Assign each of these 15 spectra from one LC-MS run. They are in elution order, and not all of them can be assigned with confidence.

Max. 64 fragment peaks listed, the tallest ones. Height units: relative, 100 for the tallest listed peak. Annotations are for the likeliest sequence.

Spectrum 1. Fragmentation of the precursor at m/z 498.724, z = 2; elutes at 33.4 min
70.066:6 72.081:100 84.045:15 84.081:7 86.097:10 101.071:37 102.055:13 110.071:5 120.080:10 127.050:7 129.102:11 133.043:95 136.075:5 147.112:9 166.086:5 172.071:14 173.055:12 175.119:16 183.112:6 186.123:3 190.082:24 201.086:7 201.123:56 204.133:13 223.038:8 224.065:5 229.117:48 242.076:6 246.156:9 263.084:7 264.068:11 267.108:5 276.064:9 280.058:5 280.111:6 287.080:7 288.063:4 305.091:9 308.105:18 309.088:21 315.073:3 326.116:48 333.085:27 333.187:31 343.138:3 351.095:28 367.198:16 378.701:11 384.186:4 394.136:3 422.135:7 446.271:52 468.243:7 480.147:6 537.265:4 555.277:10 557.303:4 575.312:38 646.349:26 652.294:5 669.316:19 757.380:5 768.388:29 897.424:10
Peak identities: 175.119 y1 +R, 246.156 y2 +A, 333.187 y3 +S, 446.271 y4 +L, 575.312 y5 +E, 646.349 y6 +A, 223.038 b2 +AC(triox), 351.095 b3 +Q, 422.135 b4 +A, 557.303 y5-H2O, 757.380 y7-NH3, 378.701 y7-H2O 2+, 333.085 b3-H2O, 394.136 a4, 84.045 immonium E-H2O, 86.097 immonium L/I, 101.071 immonium Q, 102.055 immonium E
Best match: AC(triox)QAELSAR
How sure: probable, 90%
Not ruled out: n/a

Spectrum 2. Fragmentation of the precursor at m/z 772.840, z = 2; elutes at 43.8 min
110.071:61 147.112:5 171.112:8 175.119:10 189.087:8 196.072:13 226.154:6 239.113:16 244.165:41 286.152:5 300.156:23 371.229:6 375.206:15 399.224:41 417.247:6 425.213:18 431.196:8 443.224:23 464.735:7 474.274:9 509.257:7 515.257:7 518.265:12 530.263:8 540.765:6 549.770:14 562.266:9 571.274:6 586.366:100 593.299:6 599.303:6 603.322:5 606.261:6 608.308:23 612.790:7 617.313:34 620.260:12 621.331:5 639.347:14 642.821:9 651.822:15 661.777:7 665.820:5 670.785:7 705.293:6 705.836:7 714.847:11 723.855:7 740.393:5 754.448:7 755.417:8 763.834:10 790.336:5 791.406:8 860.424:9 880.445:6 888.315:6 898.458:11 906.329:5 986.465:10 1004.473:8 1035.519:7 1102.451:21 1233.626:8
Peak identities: 443.224 y4, 639.347 y6 +PV, 740.393 y7 +T, 898.458 y9 +SA, 1035.519 y10 +H, 518.265 y10 2+, 1233.626 y12 +PT, 617.313 y12 2+, 906.329 b9, 1102.451 b11 +PV, 620.260 b12 2+ +H, 670.785 b13 2+ +T, 425.213 y4-H2O, 621.331 y6-H2O, 880.445 y9-H2O, 509.257 y10-H2O 2+, 608.308 y12-H2O 2+, 651.822 y13-H3PO4 2+, 888.315 b9-H2O, 1004.473 b11-H3PO4, 571.274 b12-H3PO4 2+, 661.777 b13-H2O 2+, 705.293 b14-H2O 2+, 723.855 prec-H3PO4 2+, 763.834 prec-H2O 2+, 189.087 internal TS, 239.113 internal TH, 110.071 immonium H
Best match: GSS(ph)PTHSATPVHTSV
How sure: probable, 95%
Not ruled out: n/a

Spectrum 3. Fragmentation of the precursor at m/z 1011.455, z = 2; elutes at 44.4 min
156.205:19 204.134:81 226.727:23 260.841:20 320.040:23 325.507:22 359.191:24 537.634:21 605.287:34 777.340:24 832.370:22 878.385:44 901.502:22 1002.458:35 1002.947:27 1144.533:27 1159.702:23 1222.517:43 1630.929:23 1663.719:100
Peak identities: 204.134 y2 +GK, 605.287 y6, 777.340 y8 +GD, 878.385 y9 +T, 1222.517 y12 +TQD, 1663.719 y16, 832.370 y16 2+, 359.191 b3 +KTE, 1144.533 b10, 1002.458 prec-H2O 2+, 1002.947 prec-NH3 2+
Best match: KTEPSAWTQDTGDTNAN(deam)GK
How sure: probable, 90%
Not ruled out: n/a

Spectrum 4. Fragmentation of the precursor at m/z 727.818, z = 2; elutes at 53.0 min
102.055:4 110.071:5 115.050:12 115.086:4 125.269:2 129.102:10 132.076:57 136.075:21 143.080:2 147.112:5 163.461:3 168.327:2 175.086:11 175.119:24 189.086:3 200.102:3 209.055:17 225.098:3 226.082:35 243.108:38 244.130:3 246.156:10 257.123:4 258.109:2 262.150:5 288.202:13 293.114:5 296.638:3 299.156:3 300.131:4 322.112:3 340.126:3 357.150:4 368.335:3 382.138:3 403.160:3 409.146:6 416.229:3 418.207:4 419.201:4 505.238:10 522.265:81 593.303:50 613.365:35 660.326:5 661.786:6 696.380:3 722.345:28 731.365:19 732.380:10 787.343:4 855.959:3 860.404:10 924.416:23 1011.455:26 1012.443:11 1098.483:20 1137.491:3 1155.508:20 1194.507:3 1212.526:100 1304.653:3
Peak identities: 175.119 y1 +R, 262.150 y2 +S, 522.265 y4 +PY, 593.303 y5 +A, 722.345 y6 +E, 924.416 y7 +W(ox), 1011.455 y8 +S, 1098.483 y9 +S, 1155.508 y10 +G, 1212.526 y11 +G, 243.108 b2 +NQ, 300.131 b3 +G, 357.150 b4 +G, 505.238 y4-NH3, 1137.491 y10-H2O, 1194.507 y11-H2O, 661.786 y12-H2O 2+, 225.098 b2-H2O, 226.082 b2-NH3, 340.126 b4-NH3, 115.050 internal GG, 403.160 internal W(ox)EA, 102.055 immonium E, 136.075 immonium Y
Best match: NQGGSSW(ox)EAPYSR
How sure: probable, 90%
Not ruled out: n/a

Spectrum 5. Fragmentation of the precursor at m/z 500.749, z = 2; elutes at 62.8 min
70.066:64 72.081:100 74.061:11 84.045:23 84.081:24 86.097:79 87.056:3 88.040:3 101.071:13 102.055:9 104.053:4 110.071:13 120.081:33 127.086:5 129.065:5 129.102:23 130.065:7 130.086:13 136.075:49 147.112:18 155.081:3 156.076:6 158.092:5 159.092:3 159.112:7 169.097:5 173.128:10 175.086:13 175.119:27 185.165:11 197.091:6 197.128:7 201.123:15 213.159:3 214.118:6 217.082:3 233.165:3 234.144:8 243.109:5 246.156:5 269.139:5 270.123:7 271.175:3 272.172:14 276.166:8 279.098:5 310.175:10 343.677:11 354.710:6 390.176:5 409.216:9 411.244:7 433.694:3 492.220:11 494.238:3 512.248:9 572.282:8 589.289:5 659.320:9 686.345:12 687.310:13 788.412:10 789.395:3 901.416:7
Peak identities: 147.112 y1 +K, 310.175 y2 +Y, 512.248 y3 +W(ox), 659.320 y4 +F, 901.416 y6 +NQ, 214.118 b2 +VN, 129.102 y1-H2O, 130.086 y1-NH3, 494.238 y3-H2O, 197.091 b2-NH3, 390.176 internal NQF, 72.081 immonium V, 84.045 immonium Q-NH3, 84.081 immonium K-NH3, 87.056 immonium N, 101.071 immonium Q, 120.081 immonium F, 136.075 immonium Y, 159.092 immonium W
Best match: VNQFW(ox)YK
How sure: likely, 75%
Not ruled out: n/a

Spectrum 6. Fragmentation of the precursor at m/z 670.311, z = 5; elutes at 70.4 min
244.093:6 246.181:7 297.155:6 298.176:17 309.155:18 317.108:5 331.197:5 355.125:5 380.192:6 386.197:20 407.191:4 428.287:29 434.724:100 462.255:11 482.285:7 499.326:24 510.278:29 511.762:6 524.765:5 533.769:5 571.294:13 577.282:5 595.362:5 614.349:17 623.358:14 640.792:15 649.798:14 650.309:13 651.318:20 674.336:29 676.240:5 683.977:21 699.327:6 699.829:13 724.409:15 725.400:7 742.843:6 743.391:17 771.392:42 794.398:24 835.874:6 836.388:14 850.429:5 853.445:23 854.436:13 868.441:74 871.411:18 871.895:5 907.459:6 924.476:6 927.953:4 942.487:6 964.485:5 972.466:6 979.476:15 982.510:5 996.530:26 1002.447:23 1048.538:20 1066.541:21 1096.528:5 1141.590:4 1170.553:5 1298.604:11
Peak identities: 428.287 y4, 499.326 y5 +A, 614.349 y6 +D, 743.391 y7 +E, 996.530 y10 +PGV, 699.327 y13 2+ +PHS(ph), 742.843 y14 2+ +S, 835.874 y16 2+ +GE, 683.977 y20 3+, 317.108 b3 +SDN, 676.240 b6 +EET, 1002.447 b9 +LGR, 1170.553 b11 +PA, 1298.604 b12 +Q, 649.798 b12 2+, 927.953 y19-H3PO4 2+, 640.792 b12-H2O 2+, 297.155 internal PAQ, 309.155 internal PPN, 380.192 internal PPNA
Best match: SDNEETLGRPAQPPNAGESPHS(ph)PGVEDAPIAK
How sure: likely, 65%
Not ruled out: SDNEETLGRPAQPPNAGES(ph)PHSPGVEDAPIAK (unlikely, 20%)
Same sequence; the site is what is uncertain.

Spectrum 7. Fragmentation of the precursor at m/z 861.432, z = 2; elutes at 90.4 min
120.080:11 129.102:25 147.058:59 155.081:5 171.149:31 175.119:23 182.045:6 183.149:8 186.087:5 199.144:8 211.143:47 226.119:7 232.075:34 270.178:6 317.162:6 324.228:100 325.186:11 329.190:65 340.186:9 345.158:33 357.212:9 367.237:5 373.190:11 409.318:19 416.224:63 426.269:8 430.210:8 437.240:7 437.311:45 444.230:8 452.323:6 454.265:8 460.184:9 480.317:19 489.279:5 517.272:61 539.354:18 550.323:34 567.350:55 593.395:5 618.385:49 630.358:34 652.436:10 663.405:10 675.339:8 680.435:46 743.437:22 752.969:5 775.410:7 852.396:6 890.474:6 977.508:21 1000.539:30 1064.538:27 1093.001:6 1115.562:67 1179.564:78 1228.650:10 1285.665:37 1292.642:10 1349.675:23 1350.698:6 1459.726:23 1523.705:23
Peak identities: 175.119 y1 +R, 329.190 y3 +PG, 416.224 y4 +S, 517.272 y5 +T, 630.358 y6 +L, 743.437 y7 +I, 890.474 y8 +M(ox), 977.508 y9 +S, 1064.538 y10 +S, 1179.564 y11 +D, 1292.642 y12 +I, 1349.675 y13 +G, 675.339 y13 2+, 1523.705 y14 +C(pam), 199.144 b2 +VV, 373.190 b3 +C(pam), 430.210 b4 +G, 1000.539 y10-CH4SO, 1115.562 y11-CH4SO, 1228.650 y12-CH4SO, 1285.665 y13-CH4SO, 1459.726 y14-CH4SO, 171.149 a2, 345.158 internal C(pam)GI, 444.230 internal VC(pam)GI, 460.184 internal C(pam)GID
Best match: VVC(pam)GIDSSM(ox)ILTSPGR
How sure: probable, 90%
Not ruled out: n/a

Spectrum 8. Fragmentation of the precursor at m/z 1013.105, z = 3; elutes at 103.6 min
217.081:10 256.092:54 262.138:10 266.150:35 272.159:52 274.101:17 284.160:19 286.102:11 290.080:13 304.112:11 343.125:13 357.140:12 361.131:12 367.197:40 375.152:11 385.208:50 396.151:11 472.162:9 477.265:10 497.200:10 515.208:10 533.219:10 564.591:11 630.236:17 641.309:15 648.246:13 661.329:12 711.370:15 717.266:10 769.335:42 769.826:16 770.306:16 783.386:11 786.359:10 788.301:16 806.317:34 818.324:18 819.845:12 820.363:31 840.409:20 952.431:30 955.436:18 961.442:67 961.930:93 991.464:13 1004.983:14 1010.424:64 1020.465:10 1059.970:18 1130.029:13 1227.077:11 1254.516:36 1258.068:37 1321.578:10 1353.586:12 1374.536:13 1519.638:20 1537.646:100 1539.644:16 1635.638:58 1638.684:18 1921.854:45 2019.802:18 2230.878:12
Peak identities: 262.138 y2 +DK, 477.265 y4 +SK, 711.370 y6 +SF, 840.409 y7 +E, 955.436 y8 +D, 1635.638 y14, 818.324 y14 2+, 1010.424 y18 2+, 1059.970 y19 2+ +V, 274.101 b3 +DSA, 361.131 b4 +S, 648.246 b7 +DTA, 806.317 b9 +SA, 1254.516 y11-H3PO4, 1353.586 y12-H3PO4, 1537.646 y14-H3PO4, 769.335 y14-H3PO4 2+, 1921.854 y18-H3PO4, 961.442 y18-H3PO4 2+, 256.092 b3-H2O, 343.125 b4-H2O, 630.236 b7-H2O, 717.266 b8-H2O, 788.301 b9-H2O, 217.081 internal DT, 266.150 internal VPS-H2O, 272.159 internal SAI, 284.160 internal VPS, 286.102 internal SDT-H2O, 304.112 internal SDT, 375.152 internal ASDT, 385.208 internal PSVT
Best match: DSASDTASAIVPSVTPSVDS(ph)DDESFSKDK
How sure: probable, 95%
Not ruled out: n/a

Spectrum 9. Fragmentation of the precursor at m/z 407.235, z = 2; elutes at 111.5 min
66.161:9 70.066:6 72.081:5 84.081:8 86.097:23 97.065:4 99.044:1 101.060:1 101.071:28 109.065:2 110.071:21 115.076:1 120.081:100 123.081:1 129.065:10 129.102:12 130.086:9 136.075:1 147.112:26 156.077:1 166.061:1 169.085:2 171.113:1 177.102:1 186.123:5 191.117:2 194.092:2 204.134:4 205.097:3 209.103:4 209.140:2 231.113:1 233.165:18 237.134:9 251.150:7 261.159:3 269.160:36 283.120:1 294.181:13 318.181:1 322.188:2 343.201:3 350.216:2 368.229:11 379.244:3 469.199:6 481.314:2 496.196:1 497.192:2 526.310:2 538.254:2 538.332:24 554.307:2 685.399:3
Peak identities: 269.160 y2 +HL, 368.229 y3 +V, 481.314 y4 +I, 538.332 y5 +G, 685.399 y6 +F, 343.201 y6 2+, 129.065 b2 +GA, 251.150 y2-H2O, 350.216 y3-H2O, 101.071 a2, 171.113 internal GI, 177.102 internal FG-CO, 205.097 internal FG, 209.140 internal VH-CO, 237.134 internal VH, 318.181 internal FGI, 72.081 immonium V, 86.097 immonium L/I, 110.071 immonium H, 120.081 immonium F
Best match: GAFGIVHL
How sure: confident, 98%
Not ruled out: n/a

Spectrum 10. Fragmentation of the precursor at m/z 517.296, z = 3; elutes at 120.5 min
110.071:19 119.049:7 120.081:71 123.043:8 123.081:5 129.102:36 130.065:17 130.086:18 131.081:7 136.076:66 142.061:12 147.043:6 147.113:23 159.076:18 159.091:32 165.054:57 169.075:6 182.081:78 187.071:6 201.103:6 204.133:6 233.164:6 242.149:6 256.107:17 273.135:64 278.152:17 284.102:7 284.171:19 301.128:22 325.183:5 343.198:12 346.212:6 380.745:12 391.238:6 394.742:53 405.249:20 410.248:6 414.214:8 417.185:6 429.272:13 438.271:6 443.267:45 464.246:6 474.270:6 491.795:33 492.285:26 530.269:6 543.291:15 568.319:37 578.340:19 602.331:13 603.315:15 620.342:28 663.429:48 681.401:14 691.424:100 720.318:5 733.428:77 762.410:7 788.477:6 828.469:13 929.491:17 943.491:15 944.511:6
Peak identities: 182.081 y1 +Y, 410.248 b4, 578.340 b6 +PA, 691.424 b7 +I, 346.212 b7 2+, 788.477 b8 +P, 394.742 b8 2+, 443.267 b9 2+ +P, 491.795 b10 2+ +P, 663.429 a7, 405.249 internal IPPP, 492.285 internal PPPLS, 136.076 immonium Y
Best match: GPVRPAIPPPLSSVY
How sure: confident, 99%
Not ruled out: n/a

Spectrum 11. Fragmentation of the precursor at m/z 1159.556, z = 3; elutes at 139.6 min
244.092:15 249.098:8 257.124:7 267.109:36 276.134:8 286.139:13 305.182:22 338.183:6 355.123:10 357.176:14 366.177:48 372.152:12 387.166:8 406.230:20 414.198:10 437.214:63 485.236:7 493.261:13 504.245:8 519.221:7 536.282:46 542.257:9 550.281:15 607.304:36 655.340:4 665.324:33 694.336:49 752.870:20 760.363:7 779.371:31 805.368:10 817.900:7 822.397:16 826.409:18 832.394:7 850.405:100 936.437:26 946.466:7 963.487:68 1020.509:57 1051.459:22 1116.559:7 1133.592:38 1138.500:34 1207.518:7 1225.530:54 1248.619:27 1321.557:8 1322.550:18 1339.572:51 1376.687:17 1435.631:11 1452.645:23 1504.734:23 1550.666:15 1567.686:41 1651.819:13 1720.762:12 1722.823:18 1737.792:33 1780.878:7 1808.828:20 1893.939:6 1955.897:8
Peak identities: 504.245 y4, 1651.819 y16, 826.409 y16 2+, 1780.878 y17 +E, 437.214 b8 2+, 387.166 y3-H2O, 536.282 y10-NH3 2+, 817.900 y16-NH3 2+, 542.257 b10-H2O 2+
Best match: MSSFLHIGDIC(cam)SLYAEGSTNGFISTLGLVDDR isolated at M+1
How sure: unlikely, 25%
Not ruled out: n/a

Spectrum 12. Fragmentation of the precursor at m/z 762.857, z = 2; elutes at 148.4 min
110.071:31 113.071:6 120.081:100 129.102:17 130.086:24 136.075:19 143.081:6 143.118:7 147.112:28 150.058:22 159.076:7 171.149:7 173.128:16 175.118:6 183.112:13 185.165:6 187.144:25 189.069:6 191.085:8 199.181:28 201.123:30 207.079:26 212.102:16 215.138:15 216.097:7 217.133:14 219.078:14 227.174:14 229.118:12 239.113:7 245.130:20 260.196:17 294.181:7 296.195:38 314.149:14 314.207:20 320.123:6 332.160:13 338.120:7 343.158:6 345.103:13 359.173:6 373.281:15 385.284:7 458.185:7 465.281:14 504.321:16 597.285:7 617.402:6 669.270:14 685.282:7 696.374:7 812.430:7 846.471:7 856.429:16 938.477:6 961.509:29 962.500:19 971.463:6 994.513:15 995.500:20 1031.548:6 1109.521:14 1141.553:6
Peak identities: 150.058 y1 +M, 207.079 y2 +G, 338.120 y3 +M, 669.270 y6 +PFS, 201.123 b2 +VT, 314.207 b3 +L, 189.069 y2-H2O, 183.112 b2-H2O, 296.195 b3-H2O, 173.128 a2, 314.149 internal PFS-H2O, 332.160 internal PFS, 359.173 internal NPF, 120.081 immonium F
Best match: VTLVAEENPFSMGM
How sure: probable, 90%
Not ruled out: n/a

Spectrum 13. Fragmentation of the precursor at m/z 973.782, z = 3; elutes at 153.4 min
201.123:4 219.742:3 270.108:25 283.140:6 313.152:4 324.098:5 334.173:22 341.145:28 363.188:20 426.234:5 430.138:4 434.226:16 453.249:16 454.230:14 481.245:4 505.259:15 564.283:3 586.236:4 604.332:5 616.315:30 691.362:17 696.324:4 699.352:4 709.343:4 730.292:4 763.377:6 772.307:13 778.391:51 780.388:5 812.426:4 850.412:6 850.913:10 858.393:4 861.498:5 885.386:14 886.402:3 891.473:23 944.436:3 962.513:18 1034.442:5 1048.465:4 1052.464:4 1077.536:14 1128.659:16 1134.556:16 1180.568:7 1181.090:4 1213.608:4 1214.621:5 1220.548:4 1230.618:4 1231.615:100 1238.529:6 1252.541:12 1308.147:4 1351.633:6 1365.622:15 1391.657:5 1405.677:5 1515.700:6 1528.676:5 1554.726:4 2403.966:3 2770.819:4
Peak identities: 363.188 y3 +SEK, 434.226 y4 +A, 505.259 y5 +A, 604.332 y6 +V, 691.362 y7 +S, 778.391 y8 +S, 891.473 y9 +I, 962.513 y10 +A, 1077.536 y11 +D, 1134.556 y12 +G, 1231.615 y13 +P, 616.315 y13 2+, 1391.657 y14 +C(cam), 696.324 y14 2+, 1554.726 y15 +Y, 334.173 b3 +LGY, 481.245 b4 +F, 763.377 b7 +PGQ, 1252.541 b10 +C(cam)E(me)W, 1365.622 b11 +I, 1528.676 b12 +Y, 1213.608 y13-H2O, 1048.465 b9-H2O, 453.249 a4, 201.123 internal IS, 270.108 internal PGD, 283.140 internal PGQ, 324.098 internal YC(cam), 341.145 internal PGDA, 430.138 internal C(cam)PGD, 454.230 internal PGDAI, 772.307 internal PGQC(cam)E(me)W, 1214.621 y13-H2O isotope
Best match: LGYFPGQC(cam)E(me)WIYC(cam)PGDAISSVAASEK
How sure: likely, 65%
Not ruled out: n/a

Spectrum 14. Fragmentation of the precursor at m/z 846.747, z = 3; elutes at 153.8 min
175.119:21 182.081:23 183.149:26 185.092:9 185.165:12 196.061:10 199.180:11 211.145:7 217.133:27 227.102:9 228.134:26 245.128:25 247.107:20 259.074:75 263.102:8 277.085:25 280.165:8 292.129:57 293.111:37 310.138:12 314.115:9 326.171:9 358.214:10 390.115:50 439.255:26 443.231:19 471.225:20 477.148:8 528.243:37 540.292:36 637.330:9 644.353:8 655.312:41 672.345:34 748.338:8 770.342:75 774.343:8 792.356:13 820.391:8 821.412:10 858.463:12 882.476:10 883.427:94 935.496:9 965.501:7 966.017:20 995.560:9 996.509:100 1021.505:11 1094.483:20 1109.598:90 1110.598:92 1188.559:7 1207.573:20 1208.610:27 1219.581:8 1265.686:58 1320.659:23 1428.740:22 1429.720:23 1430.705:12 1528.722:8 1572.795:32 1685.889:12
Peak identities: 175.119 y1 +R, 540.292 y4 +VHE, 655.312 y5 +D, 770.342 y6 +D, 883.427 y7 +L, 996.509 y8 +I, 1109.598 y9 +I, 1265.686 y11 +GV, 1428.740 y12 +Y, 1572.795 y14 +GS, 1685.889 y15 +L, 965.501 y17 2+ +PF, 277.085 b2 +EM(ox), 259.074 b2-H2O, 390.115 b3-H2O, 477.148 b4-H2O, 217.133 internal PF-CO, 245.128 internal PF, 358.214 internal PFL, 1110.598 y9 isotope
Best match: EM(ox)MSNPFLGSYGVIILDDVHER
How sure: probable, 90%
Not ruled out: n/a

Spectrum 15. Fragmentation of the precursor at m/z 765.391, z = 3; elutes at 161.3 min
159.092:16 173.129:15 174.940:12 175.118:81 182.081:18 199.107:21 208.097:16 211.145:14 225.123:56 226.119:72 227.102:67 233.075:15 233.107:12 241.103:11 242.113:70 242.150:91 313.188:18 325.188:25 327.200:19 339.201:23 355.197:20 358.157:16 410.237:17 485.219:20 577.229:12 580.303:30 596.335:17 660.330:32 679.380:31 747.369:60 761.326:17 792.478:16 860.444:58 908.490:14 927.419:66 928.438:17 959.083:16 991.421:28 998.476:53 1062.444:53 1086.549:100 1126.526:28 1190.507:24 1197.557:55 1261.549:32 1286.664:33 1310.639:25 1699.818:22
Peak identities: 175.118 y1 +R, 485.219 y3 +YM(ox), 761.326 y5 +M(diox)L, 991.421 y7 +TE, 1062.444 y8 +A, 1190.507 y9 +Q, 1261.549 y10 +A, 242.150 b2 +LQ, 339.201 b3 +P, 596.335 b6 +GSL, 927.419 y7-CH4SO, 1197.557 y10-CH4SO, 1310.639 y11-CH4SO, 225.123 b2-NH3, 242.113 internal PGS, 313.188 internal LAQ, 325.188 internal PQV, 355.197 internal PGSL, 580.303 internal PGSLPQ
Best match: LQPGSLPQVLAQATEM(diox)LYM(ox)R
How sure: probable, 90%
Not ruled out: n/a

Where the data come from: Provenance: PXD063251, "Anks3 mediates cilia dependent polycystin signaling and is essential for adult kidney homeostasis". The sample is from Mus musculus. The sample: strain: Pkd1 flox/flox; Pax8rtTA; TetOCre; material: primary kidney cell culture; extract: anti-Anks3 immunoprecipitate, 75 kDa gel band. Proteolytic enzyme: trypsin. Spectra were acquired on Q Exactive Plus.